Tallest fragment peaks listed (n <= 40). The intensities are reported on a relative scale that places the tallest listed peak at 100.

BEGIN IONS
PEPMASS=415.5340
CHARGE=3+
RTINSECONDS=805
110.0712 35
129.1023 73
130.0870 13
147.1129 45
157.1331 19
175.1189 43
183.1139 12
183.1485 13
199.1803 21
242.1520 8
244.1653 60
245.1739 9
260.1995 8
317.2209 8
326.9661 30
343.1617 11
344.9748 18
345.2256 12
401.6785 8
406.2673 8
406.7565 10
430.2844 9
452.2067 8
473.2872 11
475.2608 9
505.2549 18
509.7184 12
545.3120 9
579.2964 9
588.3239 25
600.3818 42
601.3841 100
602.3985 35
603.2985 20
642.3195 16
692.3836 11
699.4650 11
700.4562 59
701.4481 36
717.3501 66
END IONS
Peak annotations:
110.0712  Imm-H
175.1189  y1
199.1803  a2
401.6785  y6^2+
452.2067  y7^2+
505.2549  y4
509.7184  y8^2+
642.3195  y5
Call: LLDTC[+57.0215]HQAMR
Assignment confidence: 0.99
Modifications: carbamidomethylation on C5 | Error: +0.0 ppm | Bond coverage: 6 of 9 | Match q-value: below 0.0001 | Protein match: 1-acyl-sn-glycerol-3-phosphate acyltransferase (AGPAT2, A0AAA9SAV7) | Position in protein: 361-370 | Organism: Bos taurus

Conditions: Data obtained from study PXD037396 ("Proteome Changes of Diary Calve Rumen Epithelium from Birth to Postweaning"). organism=Bos taurus. The sample: strain: Holstein; material: rumen epithelium. The peptides result from digestion with trypsin. Tandem mass spectra were obtained on Q Exactive HF by means of HCD fragmentation.